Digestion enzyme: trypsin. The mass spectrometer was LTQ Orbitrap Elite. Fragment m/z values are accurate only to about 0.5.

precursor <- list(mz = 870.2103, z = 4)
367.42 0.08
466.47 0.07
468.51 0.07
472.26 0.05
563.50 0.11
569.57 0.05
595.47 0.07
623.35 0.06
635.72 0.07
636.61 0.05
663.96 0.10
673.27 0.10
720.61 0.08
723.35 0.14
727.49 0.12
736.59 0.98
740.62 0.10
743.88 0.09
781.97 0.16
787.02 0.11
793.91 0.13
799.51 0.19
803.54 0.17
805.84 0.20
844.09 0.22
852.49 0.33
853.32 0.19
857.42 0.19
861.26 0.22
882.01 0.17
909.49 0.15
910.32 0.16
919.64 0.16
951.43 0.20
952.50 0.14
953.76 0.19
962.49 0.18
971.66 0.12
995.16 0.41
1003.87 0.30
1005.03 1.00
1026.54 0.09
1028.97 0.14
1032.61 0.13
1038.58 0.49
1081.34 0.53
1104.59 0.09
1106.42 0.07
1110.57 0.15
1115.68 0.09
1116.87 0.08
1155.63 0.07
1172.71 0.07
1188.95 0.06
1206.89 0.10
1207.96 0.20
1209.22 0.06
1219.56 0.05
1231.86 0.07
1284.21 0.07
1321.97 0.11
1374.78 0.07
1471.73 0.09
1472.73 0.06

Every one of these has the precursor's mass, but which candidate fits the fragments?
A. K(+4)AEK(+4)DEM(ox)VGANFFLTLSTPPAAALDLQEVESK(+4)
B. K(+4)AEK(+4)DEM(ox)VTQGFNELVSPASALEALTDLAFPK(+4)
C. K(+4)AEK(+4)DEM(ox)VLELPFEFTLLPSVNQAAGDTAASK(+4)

Answer: A
The counts of b and y ions that match are 25 for A, 5 for B and 4 for C.

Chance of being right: 99%
Peak annotations: 367.42 -> y3 | 466.47 -> y4 | 595.47 -> y5 | 723.35 -> y6 | 736.59 -> y14(2+) | 781.97 -> b22(3+) | 787.02 -> y15(2+) | 910.32 -> b16(2+) | 951.43 -> y8 | 952.50 -> y8 13C | 953.76 -> b17(2+) | 995.16 -> b18-H2O(2+) | 1003.87 -> b18(2+) | 1005.03 -> b28(3+) | 1081.34 -> b30(3+) | 1207.96 -> b23(2+) | 1321.97 -> b25(2+) | 1374.78 -> y13 | 1471.73 -> y14 | 1472.73 -> y14 13C